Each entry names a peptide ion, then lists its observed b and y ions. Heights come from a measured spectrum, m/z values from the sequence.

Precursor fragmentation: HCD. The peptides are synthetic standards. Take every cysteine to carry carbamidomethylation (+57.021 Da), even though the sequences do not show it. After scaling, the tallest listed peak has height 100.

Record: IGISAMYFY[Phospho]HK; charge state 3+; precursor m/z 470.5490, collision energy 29
147.113 7 y1
171.113 40 b2
284.172 14 y2
284.197 5 b3
337.639 4 y4 2+
419.170 15 y5 2+
442.266 3 b5
484.690 37 y6 2+
520.209 22 y7 2+
527.201 32 y3
563.725 75 y8 2+
620.267 10 y9 2+
648.778 43 y10 2+
674.270 65 y4
837.333 100 y5
968.374 60 y6
1039.411 25 y7
1126.443 49 y8

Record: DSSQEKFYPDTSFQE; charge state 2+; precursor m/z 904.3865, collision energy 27
148.060 3 y1
203.066 4 b2
276.119 42 y2
418.157 5 b4
423.187 15 y3
510.219 5 y4
541.743 1 b9 2+
547.199 17 b5
599.257 2 b10 2+
611.267 4 y5
649.780 6 b11 2+
675.294 21 b6
693.296 5 b12 2+
726.294 2 y6
803.357 1 y13 2+
822.363 33 b7
823.347 82 y7
830.860 2 b14 2+
985.426 100 b8
986.410 39 y8
1082.479 3 b9
1133.479 2 y9
1197.506 7 b10
1261.573 3 y10
1298.554 8 b11
1385.586 8 b12
1390.616 1 y11
1532.654 3 b13

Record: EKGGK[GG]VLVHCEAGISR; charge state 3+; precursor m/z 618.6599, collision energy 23
175.119 2 y1
258.145 3 b2
396.687 2 y7 2+
465.217 18 y8 2+
503.294 5 y5
514.751 3 y9 2+
531.806 11 b9 2+
571.293 7 y10 2+
611.822 6 b10 2+
620.827 7 y11 2+
632.336 8 y6
676.343 8 b11 2+
711.862 3 b12 2+
741.896 3 y12 2+
770.407 8 y13 2+
792.367 16 y7
798.917 100 y14 2+
840.430 3 b15 2+
925.547 5 b8
929.426 7 y8

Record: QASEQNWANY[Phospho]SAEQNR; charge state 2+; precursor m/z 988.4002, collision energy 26
175.119 5 y1
200.103 8 b2
287.135 2 b3
289.162 18 y2
416.178 10 b4
417.220 33 y3
544.236 5 b5
546.263 24 y4
617.300 17 y5
658.279 12 b6
704.332 46 y6
780.815 11 y12 2+
844.358 9 b7
888.852 20 y14 2+
915.396 4 b8
924.371 9 y15 2+
947.362 29 y7
1061.405 73 y8
1132.442 100 y9
1318.521 42 y10
1432.564 30 y11